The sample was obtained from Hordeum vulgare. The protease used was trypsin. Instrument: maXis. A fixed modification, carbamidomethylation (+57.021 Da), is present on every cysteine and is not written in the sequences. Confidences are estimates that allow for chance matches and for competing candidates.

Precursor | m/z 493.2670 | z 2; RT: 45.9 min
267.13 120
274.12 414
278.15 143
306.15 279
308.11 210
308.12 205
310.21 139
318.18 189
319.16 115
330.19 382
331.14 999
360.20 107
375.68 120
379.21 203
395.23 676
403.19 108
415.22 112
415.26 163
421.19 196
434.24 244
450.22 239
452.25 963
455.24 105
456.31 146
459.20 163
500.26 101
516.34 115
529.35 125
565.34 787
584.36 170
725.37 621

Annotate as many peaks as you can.
* 395.23 = y3
* 452.25 = y4
* 565.34 = y5
* 725.37 = y6
* 421.19 = b3
* 434.24 = y4-H2O
* 274.12 = int. CI
* 306.15 = int. GFT
* 308.11 = int. FC
* 318.18 = int. IGF
* 331.14 = int. CIG

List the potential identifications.
LFCIGFTK
Match probability: 98%
Close rivals: none in contention

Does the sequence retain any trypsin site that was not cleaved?
No.